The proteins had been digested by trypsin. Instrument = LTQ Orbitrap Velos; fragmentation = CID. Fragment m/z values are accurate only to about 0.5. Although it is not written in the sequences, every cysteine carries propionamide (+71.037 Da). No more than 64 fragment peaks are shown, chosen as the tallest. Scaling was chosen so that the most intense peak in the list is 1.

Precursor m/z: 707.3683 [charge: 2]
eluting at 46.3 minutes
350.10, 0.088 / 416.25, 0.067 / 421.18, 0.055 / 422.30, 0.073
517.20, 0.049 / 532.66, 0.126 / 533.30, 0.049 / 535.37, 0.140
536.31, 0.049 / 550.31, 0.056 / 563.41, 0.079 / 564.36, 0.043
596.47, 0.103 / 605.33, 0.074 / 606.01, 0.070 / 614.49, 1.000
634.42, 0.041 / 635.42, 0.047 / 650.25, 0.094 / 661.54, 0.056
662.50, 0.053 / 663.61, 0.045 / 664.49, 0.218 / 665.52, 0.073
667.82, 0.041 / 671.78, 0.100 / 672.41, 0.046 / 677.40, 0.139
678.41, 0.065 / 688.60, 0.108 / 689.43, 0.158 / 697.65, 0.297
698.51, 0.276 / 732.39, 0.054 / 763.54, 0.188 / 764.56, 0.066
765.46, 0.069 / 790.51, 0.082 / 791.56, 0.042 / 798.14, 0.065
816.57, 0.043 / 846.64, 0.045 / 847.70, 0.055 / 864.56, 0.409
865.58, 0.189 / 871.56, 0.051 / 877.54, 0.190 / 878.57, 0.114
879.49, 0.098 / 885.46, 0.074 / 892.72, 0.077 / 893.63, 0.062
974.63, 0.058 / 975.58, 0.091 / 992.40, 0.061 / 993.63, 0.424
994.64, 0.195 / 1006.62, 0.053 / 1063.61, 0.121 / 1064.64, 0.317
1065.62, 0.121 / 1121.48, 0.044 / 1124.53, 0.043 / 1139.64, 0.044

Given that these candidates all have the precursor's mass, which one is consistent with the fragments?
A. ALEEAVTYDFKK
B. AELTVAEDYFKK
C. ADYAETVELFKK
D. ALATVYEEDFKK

It is C, ADYAETVELFKK. The b and y ion matches total 7 for A, 6 for B, 17 for C and 6 for D.

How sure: confident, 99%
Fragment ions:
350.10  b3+
421.18  b4+
422.30  y3+
535.37  y4+
536.31  y4+ isotope
550.31  b5+
614.49  y10++
664.49  y5+
665.52  y5+ isotope
732.39  b7-H2O+
763.54  y6+
764.56  y6+ isotope
846.64  y7-H2O+
864.56  y7+
865.58  y7+ isotope
975.58  y8-H2O+
992.40  b9+
993.63  y8+
994.64  y8+ isotope
1064.64  y9+
1065.62  y9+ isotope
1121.48  b10-H2O+
1139.64  b10+